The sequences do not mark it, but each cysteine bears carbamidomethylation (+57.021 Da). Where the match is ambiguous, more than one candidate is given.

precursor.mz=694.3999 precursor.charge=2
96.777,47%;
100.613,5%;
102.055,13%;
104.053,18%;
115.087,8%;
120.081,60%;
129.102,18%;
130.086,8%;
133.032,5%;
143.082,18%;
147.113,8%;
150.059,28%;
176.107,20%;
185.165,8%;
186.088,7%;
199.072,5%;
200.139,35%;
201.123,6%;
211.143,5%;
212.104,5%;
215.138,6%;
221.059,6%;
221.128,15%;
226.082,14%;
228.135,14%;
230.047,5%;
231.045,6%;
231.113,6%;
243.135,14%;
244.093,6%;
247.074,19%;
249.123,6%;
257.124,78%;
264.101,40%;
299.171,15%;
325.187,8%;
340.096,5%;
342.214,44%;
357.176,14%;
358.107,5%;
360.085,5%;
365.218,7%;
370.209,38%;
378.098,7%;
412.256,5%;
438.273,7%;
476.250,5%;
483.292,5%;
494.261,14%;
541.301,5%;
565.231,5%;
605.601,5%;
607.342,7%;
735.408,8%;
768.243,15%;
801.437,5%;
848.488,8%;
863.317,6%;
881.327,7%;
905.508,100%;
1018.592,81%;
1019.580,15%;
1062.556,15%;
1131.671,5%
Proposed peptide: AANIIGIQIEFAK
Estimated confidence: 99%
Modifications: none | Formula: C64H106N16O18 | Explained intensity: 62% | Cleavages seen: 10 of 12 | Protein: Large ribosomal subunit protein uL15 (rplO, P66072) | Residues: 97-109 | Taxon: Escherichia coli | Stretches of unproven order: F11-A12
Marked peaks:
| m/z | ion |
|---|---|
| 905.508 | y8 |
| 1018.592 | y9 |
| 257.124 | b3 |
| 120.081 | F immonium |
| 342.214 | a4 |
| 370.209 | b4 |
| 200.139 | y2-H2O |
| 143.082 | b2 |
| 129.102 | y1-H2O |
| 299.171 | internal ANI |
| 228.135 | internal NI |
| 243.135 | internal IE |
| 494.261 | y4 |
| 102.055 | E immonium |
| 115.087 | a2 |
| 735.408 | y6 |
| 147.113 | y1 |
| 848.488 | y7 |
| 130.086 | y1-NH3 |
| 607.342 | y5 |
| 186.088 | internal AN |
| 365.218 | y3 |
| 215.138 | internal IE-CO |
| 201.123 | y2-NH3 |
| 476.250 | y4-H2O |
| 1131.671 | y10 |
| 412.256 | internal ANII |
| 483.292 | b5 |

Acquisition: Organisms in this study: Escherichia coli and Bacillus subtilis subsp. subtilis 6051-HGW. The sample: strain: K12; material: cells; medium: M9 minimal medium with glucose; treatment: glucose-2-13C labeling; dose: 0% 13C2 glucose (natural abundance). Enzymatic digestion was performed using trypsin. Acquisition details: instrument Q Exactive Plus, fragmentation HCD.